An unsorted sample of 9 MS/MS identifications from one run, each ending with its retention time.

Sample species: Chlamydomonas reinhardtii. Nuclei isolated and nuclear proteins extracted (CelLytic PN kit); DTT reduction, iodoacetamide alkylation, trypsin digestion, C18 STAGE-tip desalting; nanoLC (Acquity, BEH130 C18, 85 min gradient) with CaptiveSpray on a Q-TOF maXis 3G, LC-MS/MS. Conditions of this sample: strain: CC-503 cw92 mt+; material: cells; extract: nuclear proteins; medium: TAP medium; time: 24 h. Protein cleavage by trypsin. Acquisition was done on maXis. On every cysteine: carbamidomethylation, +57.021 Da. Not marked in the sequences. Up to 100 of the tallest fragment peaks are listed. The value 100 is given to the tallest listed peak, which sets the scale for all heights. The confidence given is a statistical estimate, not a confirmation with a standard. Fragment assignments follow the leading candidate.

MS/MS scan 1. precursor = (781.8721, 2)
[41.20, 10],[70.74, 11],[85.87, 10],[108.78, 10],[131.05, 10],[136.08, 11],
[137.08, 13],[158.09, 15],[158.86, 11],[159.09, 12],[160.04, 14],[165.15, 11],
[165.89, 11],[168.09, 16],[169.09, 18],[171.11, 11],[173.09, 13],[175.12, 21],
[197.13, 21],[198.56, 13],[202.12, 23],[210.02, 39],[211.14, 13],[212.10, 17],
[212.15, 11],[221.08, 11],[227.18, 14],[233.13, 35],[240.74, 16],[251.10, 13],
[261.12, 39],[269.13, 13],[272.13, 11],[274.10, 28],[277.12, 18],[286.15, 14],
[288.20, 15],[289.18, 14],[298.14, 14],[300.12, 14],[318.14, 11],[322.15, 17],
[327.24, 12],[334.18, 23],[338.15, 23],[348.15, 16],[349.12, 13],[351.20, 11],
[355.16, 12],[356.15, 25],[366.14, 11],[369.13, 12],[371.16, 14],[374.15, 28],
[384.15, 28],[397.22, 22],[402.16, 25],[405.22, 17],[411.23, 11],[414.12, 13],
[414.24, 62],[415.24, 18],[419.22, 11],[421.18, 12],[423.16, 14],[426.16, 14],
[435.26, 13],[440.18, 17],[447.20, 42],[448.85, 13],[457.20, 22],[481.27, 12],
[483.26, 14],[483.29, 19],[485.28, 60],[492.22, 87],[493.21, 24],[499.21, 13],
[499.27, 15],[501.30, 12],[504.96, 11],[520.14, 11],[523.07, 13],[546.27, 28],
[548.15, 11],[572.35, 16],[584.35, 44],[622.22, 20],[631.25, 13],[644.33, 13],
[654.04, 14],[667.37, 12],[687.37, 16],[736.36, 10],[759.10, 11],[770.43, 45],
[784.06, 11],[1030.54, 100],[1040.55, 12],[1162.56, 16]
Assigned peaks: 158.09 (y1-17), 159.09 (imm W), 175.12 (y1), 202.12 (a3), 212.10 (b3-18), 274.10 (int. TGD), 384.15 (b5-18), 397.22 (y4-17), 402.16 (b5), 414.24 (y4), 447.20 (int. PYW), 485.28 (y5), 546.27 (int. PYWV), 584.35 (y6), 770.43 (y7), 1030.54 (y9)
What it could be:
- GATGDMPYWVAPAAR (high, 99%)
Eluted at 57.8 min

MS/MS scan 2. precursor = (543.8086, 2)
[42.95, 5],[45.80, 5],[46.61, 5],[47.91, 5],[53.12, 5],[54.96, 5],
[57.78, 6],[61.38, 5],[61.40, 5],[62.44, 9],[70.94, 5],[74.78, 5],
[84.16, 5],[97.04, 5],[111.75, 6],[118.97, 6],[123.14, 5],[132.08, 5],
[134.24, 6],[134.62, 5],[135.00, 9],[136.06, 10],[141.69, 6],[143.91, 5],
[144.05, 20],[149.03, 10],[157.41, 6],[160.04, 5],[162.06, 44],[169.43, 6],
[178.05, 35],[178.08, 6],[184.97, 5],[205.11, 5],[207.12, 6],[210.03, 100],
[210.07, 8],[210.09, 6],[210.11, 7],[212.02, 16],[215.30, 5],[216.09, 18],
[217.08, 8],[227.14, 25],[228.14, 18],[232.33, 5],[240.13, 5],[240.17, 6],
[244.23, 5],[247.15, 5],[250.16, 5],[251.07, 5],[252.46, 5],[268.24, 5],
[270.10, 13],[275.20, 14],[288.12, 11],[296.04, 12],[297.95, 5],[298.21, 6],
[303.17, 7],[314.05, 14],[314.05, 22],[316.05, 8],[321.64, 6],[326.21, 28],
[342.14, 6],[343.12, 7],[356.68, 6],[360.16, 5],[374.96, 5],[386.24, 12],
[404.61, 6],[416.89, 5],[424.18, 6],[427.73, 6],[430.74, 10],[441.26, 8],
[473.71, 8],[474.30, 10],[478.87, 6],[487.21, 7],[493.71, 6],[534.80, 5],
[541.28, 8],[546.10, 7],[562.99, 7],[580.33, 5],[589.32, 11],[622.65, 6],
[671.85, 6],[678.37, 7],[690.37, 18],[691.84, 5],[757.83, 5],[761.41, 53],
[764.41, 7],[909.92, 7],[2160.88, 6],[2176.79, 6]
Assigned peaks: 227.14 (b2), 275.20 (y2), 298.21 (a3), 326.21 (b3), 386.24 (y3-17), 430.74 (y8^2), 474.30 (y4), 534.80 (parent-18^2), 589.32 (y5), 690.37 (y6), 761.41 (y7)
What it could be:
- (+42.01)-ALVATDAQKK (high, 99%)
Eluted at 40.3 min

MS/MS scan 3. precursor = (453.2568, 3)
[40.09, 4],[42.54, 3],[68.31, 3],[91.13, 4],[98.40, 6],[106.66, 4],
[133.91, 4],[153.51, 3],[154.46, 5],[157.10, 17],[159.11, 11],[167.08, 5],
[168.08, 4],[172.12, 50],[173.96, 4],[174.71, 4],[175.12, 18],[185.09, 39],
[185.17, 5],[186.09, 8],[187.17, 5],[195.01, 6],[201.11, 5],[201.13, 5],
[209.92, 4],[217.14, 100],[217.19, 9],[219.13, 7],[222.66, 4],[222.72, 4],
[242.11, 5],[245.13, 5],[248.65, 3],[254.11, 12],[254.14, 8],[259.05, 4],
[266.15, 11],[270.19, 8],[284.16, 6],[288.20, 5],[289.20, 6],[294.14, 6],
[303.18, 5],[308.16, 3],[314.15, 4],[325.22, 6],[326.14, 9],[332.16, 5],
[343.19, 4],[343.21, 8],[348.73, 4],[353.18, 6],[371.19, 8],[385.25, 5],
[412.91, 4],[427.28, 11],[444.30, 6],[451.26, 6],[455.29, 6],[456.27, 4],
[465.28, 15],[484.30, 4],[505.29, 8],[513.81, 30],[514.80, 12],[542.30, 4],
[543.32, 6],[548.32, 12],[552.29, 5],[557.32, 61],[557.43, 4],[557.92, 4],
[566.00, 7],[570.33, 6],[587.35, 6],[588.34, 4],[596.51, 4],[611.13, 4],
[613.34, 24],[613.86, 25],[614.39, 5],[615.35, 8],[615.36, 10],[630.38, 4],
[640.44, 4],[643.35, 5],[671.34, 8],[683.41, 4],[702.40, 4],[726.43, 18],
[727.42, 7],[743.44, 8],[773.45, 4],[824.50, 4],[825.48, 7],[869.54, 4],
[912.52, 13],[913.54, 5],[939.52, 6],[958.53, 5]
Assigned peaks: 175.12 (y1), 217.14 (a2), 222.66 (y3^2), 245.13 (b2), 266.15 (int. PSV-18), 270.19 (y2-18), 284.16 (int. PSV), 288.20 (y2), 314.15 (b3-18), 332.16 (b3), 371.19 (int. SPSV), 427.28 (y3-17), 444.30 (y3), 456.27 (y8-18^2), 465.28 (y8^2), 505.29 (y9-17^2), 513.81 (y9^2), 542.30 (y4-17), 548.32 (y10-18^2), 557.32 (y10^2), 613.34 (y5-17), 613.86 (y11^2), 726.43 (y6-17), 743.44 (y6), 824.50 (y7-18), 825.48 (y7-17), 912.52 (y8-17)
What it could be:
- MISPSVLADRLR (high, 99%)
Eluted at 56.7 min

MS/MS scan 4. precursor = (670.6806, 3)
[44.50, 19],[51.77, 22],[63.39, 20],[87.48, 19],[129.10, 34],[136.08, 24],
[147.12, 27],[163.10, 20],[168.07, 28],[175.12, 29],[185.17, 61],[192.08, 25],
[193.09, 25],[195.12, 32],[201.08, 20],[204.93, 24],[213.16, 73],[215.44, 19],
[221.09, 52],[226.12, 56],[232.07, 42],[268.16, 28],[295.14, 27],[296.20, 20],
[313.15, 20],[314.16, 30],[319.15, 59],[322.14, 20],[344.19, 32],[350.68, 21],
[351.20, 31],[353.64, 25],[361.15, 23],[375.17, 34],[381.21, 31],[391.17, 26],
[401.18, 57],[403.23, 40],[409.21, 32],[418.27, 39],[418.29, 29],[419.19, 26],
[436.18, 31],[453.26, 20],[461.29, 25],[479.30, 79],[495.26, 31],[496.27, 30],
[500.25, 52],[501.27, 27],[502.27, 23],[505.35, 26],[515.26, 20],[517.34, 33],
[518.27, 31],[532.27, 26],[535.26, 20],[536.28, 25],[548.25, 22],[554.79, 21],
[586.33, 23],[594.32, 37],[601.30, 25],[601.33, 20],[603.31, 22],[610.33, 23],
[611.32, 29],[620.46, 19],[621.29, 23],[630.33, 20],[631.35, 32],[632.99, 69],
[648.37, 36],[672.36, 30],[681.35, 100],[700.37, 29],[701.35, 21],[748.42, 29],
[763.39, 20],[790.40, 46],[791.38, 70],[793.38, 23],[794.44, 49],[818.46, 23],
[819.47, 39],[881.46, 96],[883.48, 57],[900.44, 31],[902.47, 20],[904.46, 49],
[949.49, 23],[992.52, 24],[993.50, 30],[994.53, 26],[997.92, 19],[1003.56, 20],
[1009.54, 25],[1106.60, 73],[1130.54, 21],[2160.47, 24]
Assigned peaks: 129.10 (y1-18), 136.08 (imm Y), 268.16 (b3), 295.14 (int. PQS-18), 313.15 (int. PQS), 351.20 (y3), 361.15 (int. TVC), 419.19 (int. PGYT), 461.29 (y4-18), 479.30 (y4), 496.27 (y9-18^2), 532.27 (b5), 594.32 (y5), 601.33 (y11-18^2), 610.33 (y11^2), 631.35 (b6), 632.99 (y17^3), 681.35 (y6), 790.40 (y14^2), 791.38 (b7), 794.44 (y7), 881.46 (y8), 900.44 (y16^2), 904.46 (b8), 992.52 (y9-17), 1009.54 (y9), 1106.60 (y10)
What it could be:
- LPGYTVCLPQSLSDKGFK (high, 99%)
Eluted at 59.4 min

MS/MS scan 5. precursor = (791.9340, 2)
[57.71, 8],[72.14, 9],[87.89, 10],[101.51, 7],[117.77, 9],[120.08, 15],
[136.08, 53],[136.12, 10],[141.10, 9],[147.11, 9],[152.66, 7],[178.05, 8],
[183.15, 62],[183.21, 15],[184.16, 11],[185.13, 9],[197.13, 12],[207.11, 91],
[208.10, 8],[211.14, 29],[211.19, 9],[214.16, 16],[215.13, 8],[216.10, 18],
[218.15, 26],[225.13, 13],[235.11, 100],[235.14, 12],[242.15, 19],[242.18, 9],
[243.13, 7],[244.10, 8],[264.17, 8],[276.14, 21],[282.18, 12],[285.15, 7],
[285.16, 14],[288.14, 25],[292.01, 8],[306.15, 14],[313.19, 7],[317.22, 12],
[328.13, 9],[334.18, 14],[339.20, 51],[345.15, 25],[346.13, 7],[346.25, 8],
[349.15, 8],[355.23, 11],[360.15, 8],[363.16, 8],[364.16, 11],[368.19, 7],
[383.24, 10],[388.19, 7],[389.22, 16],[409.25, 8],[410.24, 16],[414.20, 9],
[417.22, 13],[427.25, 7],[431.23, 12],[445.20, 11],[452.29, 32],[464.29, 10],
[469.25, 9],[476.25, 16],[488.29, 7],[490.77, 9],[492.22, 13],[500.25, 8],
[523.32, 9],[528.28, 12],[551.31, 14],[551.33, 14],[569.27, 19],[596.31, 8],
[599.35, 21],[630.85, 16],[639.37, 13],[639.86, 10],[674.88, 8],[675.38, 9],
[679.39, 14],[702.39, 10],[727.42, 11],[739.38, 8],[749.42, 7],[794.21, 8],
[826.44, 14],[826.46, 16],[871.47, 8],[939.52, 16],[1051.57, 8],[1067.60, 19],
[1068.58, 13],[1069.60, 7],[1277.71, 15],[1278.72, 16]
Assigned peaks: 120.08 (imm F), 136.08 (imm Y), 147.11 (y1), 207.11 (a2), 218.15 (y2), 235.11 (b2), 288.14 (b3-18), 306.15 (b3), 317.22 (y3), 339.20 (int. PIQ), 355.23 (int. IQL), 389.22 (int. QLF), 410.24 (int. APIQ), 452.29 (int. PIQL), 464.29 (y4), 476.25 (int. LFQS), 551.31 (y5), 599.35 (int. PIQLF), 630.85 (y11-17^2), 639.37 (y11^2), 674.88 (y12^2), 675.38 (y12^2 isotope), 679.39 (y6), 727.42 (int. PIQLFQ), 826.44 (y7), 939.52 (y8), 1067.60 (y9), 1277.71 (y11), 1278.72 (y11 isotope)
What it could be:
- AYAPIQLFQSFVAK (high, 99%)
Eluted at 72.7 min

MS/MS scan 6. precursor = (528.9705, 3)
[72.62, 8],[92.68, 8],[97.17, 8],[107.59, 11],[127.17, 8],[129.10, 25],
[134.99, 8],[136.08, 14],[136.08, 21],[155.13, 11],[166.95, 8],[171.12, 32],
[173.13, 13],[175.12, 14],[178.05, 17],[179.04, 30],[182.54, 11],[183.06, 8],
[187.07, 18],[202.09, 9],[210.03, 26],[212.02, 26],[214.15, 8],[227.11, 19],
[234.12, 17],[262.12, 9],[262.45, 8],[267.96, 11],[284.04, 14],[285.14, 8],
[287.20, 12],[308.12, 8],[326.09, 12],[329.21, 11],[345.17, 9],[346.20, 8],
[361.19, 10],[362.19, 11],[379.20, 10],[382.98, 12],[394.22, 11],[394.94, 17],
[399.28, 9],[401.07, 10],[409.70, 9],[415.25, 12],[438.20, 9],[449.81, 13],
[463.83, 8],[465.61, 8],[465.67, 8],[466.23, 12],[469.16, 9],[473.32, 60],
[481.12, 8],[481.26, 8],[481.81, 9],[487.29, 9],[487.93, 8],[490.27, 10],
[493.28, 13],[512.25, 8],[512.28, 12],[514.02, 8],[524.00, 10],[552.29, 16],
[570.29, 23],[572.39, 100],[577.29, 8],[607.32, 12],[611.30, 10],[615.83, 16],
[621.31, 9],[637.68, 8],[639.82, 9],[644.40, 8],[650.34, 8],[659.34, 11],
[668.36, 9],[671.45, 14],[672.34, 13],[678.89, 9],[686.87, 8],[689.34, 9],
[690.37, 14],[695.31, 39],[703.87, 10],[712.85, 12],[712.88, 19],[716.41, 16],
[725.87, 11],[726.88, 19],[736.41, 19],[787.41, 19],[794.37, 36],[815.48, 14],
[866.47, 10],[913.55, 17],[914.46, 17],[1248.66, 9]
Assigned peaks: 175.12 (y1), 473.32 (y4), 572.39 (y5), 671.45 (y6), 672.34 (b6), 678.89 (y12^2), 736.41 (y13^2), 913.55 (y8), 914.46 (b8)
What it could be:
- LDDKSLNQVVGIKR (high, 99%)
Eluted at 46.3 min

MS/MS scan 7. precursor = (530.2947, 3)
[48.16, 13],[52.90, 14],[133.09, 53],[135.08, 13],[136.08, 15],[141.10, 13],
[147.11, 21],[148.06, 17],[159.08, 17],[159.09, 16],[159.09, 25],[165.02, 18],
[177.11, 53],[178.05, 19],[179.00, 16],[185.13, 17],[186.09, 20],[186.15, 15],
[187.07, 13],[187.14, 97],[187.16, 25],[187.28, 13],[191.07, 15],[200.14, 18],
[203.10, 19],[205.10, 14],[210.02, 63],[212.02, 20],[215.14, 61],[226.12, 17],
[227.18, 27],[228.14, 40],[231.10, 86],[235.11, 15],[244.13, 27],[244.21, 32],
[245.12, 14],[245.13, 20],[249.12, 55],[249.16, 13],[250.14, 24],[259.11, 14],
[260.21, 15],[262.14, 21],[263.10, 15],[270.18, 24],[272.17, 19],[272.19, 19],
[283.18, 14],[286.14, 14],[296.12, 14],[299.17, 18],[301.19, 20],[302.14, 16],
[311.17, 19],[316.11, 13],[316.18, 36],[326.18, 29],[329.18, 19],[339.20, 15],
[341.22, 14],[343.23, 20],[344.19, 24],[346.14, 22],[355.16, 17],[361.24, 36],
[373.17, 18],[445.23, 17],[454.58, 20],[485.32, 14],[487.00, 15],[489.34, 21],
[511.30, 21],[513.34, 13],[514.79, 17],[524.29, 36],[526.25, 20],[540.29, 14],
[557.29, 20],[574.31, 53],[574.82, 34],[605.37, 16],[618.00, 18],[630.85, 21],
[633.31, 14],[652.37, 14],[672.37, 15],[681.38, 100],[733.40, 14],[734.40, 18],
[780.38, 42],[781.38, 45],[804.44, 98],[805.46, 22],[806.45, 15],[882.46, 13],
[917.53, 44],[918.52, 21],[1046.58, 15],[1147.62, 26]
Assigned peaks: 147.11 (y1), 200.14 (a3), 228.14 (b3), 301.19 (a4), 311.17 (b4-18), 316.11 (int. AED), 329.18 (b4), 343.23 (y3-18), 361.24 (y3), 373.17 (int. EDK), 445.23 (int. TLTE), 489.34 (y4), 514.79 (y9-18^2), 524.29 (parent-18^3), 574.31 (y10^2), 630.85 (y11^2), 672.37 (b7), 681.38 (y12^2), 733.40 (y6), 804.44 (y7), 917.53 (y8), 1046.58 (y9), 1147.62 (y10)
What it could be:
- GGLTLTEIAEDKLTK (high, 99%)
Eluted at 58.1 min

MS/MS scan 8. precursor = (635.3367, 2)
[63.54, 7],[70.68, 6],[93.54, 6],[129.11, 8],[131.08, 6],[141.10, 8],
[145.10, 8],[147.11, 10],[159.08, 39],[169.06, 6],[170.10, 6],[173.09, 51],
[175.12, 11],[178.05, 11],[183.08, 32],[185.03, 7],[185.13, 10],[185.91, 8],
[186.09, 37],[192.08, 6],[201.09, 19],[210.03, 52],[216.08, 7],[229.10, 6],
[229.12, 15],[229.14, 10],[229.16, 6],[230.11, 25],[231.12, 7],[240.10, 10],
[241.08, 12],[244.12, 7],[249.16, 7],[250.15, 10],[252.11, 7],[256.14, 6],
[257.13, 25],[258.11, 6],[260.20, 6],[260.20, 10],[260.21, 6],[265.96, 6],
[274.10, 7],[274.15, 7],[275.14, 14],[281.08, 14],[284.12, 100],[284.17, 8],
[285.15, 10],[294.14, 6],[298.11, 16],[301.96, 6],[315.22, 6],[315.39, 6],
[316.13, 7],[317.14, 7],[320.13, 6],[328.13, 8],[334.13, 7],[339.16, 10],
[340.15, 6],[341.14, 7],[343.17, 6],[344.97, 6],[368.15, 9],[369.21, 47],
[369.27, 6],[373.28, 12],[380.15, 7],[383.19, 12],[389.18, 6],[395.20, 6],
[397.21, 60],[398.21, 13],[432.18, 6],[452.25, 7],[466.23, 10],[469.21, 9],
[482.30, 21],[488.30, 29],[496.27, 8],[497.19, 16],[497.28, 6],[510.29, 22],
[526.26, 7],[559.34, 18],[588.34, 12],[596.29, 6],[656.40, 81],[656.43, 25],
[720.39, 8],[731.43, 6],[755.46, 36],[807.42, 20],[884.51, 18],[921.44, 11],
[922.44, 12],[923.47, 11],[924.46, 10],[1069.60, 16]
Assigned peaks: 147.11 (y1), 173.09 (a2), 183.08 (b2-18), 201.09 (b2), 230.11 (a3), 240.10 (b3-18), 257.13 (int. AGQ), 258.11 (b3), 260.20 (y2), 284.12 (int. PAD), 368.15 (b4-18), 373.28 (y3), 383.19 (int. VPAD), 397.21 (int. EVPA), 488.30 (y4), 497.19 (b5-18), 510.29 (int. PADLL), 559.34 (y5), 656.40 (y6), 755.46 (y7), 884.51 (y8), 1069.60 (y10)
What it could be:
- EAGQEVPADLLK (high, 99%)
Eluted at 52.2 min

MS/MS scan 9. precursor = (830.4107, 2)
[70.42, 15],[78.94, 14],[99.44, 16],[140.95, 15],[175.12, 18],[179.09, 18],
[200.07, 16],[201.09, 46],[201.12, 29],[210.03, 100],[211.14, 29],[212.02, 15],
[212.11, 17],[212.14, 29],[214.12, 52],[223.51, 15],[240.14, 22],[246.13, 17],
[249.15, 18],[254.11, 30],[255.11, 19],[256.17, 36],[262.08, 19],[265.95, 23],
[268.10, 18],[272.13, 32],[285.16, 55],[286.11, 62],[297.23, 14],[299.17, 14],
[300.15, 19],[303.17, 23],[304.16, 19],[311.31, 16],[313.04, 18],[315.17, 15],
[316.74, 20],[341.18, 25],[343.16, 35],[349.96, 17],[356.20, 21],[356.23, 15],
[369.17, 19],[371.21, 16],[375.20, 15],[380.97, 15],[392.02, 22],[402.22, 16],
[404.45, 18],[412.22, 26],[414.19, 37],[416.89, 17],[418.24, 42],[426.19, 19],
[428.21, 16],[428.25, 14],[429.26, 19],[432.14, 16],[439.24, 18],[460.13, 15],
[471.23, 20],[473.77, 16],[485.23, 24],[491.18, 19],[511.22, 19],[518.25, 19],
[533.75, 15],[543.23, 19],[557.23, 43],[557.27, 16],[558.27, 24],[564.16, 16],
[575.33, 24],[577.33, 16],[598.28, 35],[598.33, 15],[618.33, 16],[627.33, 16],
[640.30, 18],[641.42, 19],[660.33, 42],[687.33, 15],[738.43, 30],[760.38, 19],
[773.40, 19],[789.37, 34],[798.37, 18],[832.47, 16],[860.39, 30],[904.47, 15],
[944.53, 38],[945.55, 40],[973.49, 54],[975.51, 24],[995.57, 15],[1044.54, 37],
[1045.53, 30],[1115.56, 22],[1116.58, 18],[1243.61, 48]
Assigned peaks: 175.12 (y1), 286.11 (b3-18), 304.16 (y2), 558.27 (y10^2), 598.28 (b6-18), 660.33 (y5), 687.33 (b7), 789.37 (y6), 860.39 (y7), 973.49 (y8), 1044.54 (y9), 1115.56 (y10), 1243.61 (y11)
What it could be:
- ESSLQAALAEQEVER (high, 99%)
Eluted at 52.7 min